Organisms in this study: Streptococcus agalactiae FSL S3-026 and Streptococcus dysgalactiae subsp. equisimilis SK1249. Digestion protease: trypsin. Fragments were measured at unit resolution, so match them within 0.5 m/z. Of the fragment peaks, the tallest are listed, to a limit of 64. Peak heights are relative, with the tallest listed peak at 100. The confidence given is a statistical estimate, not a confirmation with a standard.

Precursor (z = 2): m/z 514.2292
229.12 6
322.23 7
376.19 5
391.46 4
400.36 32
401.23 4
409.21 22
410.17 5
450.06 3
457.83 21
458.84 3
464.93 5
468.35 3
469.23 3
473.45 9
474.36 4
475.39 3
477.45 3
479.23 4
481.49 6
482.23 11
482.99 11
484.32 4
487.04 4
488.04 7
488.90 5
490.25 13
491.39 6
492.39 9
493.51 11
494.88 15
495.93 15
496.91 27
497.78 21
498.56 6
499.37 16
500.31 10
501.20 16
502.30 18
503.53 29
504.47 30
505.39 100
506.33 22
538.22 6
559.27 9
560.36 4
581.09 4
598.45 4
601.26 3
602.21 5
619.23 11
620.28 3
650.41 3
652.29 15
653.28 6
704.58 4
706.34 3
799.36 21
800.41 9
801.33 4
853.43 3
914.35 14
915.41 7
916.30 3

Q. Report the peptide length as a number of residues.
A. Number of residues: 8.

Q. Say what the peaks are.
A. 322.23 y2+, 409.21 y3+, 538.22 y4+, 652.29 y5+, 799.36 y6+, 400.36 y6++, 914.35 y7+, 457.83 y7++, 229.12 b2+, 376.19 b3+, 490.25 b4+, 619.23 b5+, 706.34 b6+, 853.43 b7+, 601.26 b5-H2O+, 602.21 b5-NH3+, 505.39 precursor-H2O++, 410.17 y3+ M+1, 620.28 b5+ M+1, 653.28 y5+ M+1, 800.41 y6+ M+1, 915.41 y7+ M+1

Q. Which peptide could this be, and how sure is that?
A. IDM[+15.9949]NESFR - firm, 99%

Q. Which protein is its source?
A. Serine-threonine rich antigen (sraP, A0AB38VM23, Streptococcus agalactiae), residues 271 to 278 (other genes whose proteins hold it: 5).

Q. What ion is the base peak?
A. Peak m/z 505.39 -> precursor-H2O++: the whole peptide after loss of water.

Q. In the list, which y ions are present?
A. y2, y3, y4, y5, y6 and y7.

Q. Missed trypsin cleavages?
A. No.